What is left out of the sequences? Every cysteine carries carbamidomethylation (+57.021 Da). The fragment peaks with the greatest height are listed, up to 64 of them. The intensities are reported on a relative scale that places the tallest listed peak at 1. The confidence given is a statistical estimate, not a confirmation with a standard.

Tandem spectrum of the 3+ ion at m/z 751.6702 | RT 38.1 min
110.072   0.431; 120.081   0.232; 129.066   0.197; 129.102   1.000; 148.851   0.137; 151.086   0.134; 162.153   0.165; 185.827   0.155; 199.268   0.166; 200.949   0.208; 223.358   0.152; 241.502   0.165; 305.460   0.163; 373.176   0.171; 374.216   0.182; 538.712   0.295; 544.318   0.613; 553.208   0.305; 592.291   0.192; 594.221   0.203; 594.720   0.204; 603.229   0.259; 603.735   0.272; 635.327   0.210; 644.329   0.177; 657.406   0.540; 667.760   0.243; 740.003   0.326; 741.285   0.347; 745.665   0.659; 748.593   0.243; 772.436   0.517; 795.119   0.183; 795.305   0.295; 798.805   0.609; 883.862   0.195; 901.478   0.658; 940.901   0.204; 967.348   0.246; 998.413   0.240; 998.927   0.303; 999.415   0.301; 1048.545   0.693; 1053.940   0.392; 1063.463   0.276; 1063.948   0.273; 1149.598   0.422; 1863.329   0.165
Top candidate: KEDCFDGDHTFEDIGLAAGR, very strong
Modified residues: only the fixed ones
Mass error: +3.7 ppm
Share of listed intensity explained: 63%
Species: Homo sapiens
Peak labels:
110.072   0.431 Imm-H; 120.081   0.232 Imm-F; 129.066   0.197 AG internal; 129.102   1.000 ?; 148.851   0.137 ?; 151.086   0.134 ?; 162.153   0.165 ?; 185.827   0.155 ?; 199.268   0.166 ?; 200.949   0.208 ?; 223.358   0.152 ?; 241.502   0.165 ?; 305.460   0.163 ?; 373.176   0.171 b3; 374.216   0.182 y4; 538.712   0.295 ?; 544.318   0.613 y6; 553.208   0.305 ?; 592.291   0.192 ?; 594.221   0.203 b10-H2O++; 594.720   0.204 b10-NH3++; 603.229   0.259 b10++; 603.735   0.272 b10++ iso1; 635.327   0.210 y12-NH3++; 644.329   0.177 ?; 657.406   0.540 y7; 667.760   0.243 b11-H2O++; 740.003   0.326 ?; 741.285   0.347 b12++; 745.665   0.659 prec-H2O+++; 748.593   0.243 ?; 772.436   0.517 y8; 795.119   0.183 ?; 795.305   0.295 b6; 798.805   0.609 b13++; 883.862   0.195 b15++; 901.478   0.658 y9; 940.901   0.204 y17++; 967.348   0.246 b8; 998.413   0.240 y18++; 998.927   0.303 ?; 999.415   0.301 ?; 1048.545   0.693 y10; 1053.940   0.392 y19-H2O++; 1063.463   0.276 ?; 1063.948   0.273 ?; 1149.598   0.422 y11; 1863.329   0.165 ?

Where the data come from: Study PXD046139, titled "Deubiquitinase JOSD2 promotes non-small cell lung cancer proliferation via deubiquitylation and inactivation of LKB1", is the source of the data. Material from Homo sapiens was analysed. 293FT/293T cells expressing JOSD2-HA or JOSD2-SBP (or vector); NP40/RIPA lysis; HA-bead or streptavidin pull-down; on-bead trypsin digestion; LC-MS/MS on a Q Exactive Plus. Experimental condition: material: cell lysate affinity pull-down. The digest was prepared with trypsin. The mass spectrometer used was Q Exactive Plus, with HCD as the fragmentation method.